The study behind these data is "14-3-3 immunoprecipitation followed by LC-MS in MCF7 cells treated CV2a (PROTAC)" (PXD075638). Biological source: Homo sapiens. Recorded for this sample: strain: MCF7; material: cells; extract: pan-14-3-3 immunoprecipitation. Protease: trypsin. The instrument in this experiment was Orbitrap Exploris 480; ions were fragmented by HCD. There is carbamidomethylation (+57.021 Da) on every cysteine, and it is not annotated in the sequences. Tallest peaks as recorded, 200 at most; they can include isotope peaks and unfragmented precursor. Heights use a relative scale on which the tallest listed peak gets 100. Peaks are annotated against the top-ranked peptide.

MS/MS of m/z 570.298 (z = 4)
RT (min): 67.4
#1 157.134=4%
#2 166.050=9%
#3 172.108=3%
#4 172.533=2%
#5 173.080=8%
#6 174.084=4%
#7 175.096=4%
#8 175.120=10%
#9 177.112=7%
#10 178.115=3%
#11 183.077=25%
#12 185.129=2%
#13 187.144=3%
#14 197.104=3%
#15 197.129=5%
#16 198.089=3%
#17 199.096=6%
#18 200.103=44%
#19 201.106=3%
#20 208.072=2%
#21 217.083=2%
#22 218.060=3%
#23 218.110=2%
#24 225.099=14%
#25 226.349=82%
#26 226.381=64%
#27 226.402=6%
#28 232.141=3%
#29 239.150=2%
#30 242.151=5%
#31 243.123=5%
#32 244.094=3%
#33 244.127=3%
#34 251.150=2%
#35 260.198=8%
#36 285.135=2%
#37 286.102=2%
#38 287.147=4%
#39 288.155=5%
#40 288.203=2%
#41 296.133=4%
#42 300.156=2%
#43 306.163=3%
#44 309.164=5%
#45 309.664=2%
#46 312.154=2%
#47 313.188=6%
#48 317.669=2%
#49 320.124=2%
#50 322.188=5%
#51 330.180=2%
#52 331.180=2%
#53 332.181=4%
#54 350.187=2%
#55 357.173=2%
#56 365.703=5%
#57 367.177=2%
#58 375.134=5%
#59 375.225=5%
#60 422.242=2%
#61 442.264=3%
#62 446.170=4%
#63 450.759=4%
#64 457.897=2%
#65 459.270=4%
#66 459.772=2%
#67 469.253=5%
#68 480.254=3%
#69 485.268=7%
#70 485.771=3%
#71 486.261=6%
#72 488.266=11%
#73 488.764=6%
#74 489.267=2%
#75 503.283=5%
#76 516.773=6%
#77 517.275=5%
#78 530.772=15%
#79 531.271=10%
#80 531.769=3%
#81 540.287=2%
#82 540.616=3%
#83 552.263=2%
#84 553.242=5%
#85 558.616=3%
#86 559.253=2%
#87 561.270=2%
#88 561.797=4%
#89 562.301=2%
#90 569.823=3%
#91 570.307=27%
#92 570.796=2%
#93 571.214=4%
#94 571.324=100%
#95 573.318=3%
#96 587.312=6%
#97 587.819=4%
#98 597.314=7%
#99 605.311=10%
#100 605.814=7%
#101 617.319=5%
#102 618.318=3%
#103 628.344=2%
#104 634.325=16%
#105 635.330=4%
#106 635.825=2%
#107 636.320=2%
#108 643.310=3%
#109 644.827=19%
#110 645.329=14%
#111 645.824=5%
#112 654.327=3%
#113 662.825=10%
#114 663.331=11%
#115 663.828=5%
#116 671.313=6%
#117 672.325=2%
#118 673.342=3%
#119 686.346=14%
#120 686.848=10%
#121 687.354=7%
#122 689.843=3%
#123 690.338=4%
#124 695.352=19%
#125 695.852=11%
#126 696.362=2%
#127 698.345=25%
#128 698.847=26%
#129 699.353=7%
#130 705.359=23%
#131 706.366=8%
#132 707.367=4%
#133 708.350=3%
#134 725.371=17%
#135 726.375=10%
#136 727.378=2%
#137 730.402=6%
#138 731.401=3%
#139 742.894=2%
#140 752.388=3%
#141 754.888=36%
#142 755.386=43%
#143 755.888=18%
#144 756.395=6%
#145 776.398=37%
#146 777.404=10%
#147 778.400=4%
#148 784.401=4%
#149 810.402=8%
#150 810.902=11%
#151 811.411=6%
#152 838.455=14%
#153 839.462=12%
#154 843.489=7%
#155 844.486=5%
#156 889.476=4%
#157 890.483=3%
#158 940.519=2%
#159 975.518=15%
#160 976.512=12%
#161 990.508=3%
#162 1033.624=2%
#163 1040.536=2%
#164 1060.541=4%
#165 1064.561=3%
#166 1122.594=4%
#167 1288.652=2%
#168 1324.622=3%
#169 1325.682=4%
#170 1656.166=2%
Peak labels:
- 260.198: y2
- 375.225: y3
- 503.283: y4
- 634.325: y5
- 317.669: y5++
- 705.359: y6
- 776.398: y7
- 889.476: y8
- 689.843: y12++
- 225.099: b2
- 296.133: b3
- 367.177: b4
- 480.254: b5
- 617.319: b6
- 309.164: b6++
- 730.402: b7
- 365.703: b7++
- 843.489: b8
- 422.242: b8++
- 450.759: b9++
- 1060.541: b10
- 530.772: b10++
- 587.312: b11++
- 1288.652: b12
- 644.827: b12++
- 695.352: b13++
- 485.268: y4-H2O
- 486.261: y4-NH3
- 300.156: b6-H2O++
- 686.346: b13-H2O++
- 742.894: b14-H2O++
- 197.104: a2
- 375.134: int(MQD)
- 446.170: int(GCLD)
- 309.664: b6++ isotope
- 531.271: b10++ isotope
- 531.769: b10++ 2nd isotope
- 587.819: b11++ isotope
- 618.318: b6 isotope
- 635.330: y5 isotope
- 645.329: b12++ isotope
- 645.824: b12++ 2nd isotope
- 686.848: b13-H2O++ isotope
- 687.354: b13-H2O++ 2nd isotope
- 695.852: b13++ isotope
- 706.366: y6 isotope
- 707.367: y6 2nd isotope
- 731.401: b7 isotope
- 777.404: y7 isotope
- 844.486: b8 isotope
- 890.483: y8 isotope
Matches:
1) SHAALHILGCLDTLAAMQDLK (99%)
Bonds covered: 18 of 20 | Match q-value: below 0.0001 | Taxon: Homo sapiens | Measured neutral mass: 2277.163 Da | Order taken from the database: S1-H2, L20-K21
Likely also present: AQLADSFHLQQFFR, 3+, precursor 569.96. Ions: y1 175.120, b2 200.103, b3 313.188, y2 322.188, y3 469.253, y4 597.314, y5 725.371, y6 838.455, y7 975.518, y8 1122.594